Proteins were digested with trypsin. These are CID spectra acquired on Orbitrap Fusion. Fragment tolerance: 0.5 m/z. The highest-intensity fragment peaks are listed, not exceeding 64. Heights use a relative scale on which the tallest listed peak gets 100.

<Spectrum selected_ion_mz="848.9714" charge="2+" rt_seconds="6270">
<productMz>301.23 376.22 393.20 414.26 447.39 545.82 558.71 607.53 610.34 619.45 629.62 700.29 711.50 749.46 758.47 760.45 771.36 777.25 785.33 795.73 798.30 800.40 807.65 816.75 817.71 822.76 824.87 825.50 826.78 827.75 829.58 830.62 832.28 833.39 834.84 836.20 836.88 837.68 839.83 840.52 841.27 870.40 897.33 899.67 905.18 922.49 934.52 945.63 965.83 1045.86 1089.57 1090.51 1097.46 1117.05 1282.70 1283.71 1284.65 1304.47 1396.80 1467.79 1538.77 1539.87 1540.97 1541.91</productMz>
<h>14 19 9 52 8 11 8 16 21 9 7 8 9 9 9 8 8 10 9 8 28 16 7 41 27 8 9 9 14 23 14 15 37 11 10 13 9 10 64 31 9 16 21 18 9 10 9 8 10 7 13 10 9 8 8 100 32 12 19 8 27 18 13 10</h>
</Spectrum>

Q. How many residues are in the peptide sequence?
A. Peptide length = 11 residues.

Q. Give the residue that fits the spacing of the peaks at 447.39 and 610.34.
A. Subtraction gives 162.95, which matches the residue mass of tyrosine (Y) (163.06).

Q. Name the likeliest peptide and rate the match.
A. [+229.1629]-ALPC[+57.0215]EVSTYAK[+229.1629]
Assignment confidence: secure, 99%

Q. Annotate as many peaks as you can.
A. 376.22 (y1); 447.39 (y2); 610.34 (y3); 711.50 (y4); 798.30 (y5); 897.33 (y6); 1283.71 (y9); 1396.80 (y10); 301.23 (b1); 414.26 (b2); 800.40 (b5); 839.83 (precursor-H2O++); 1284.65 (y9 13C)

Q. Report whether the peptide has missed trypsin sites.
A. No site was missed.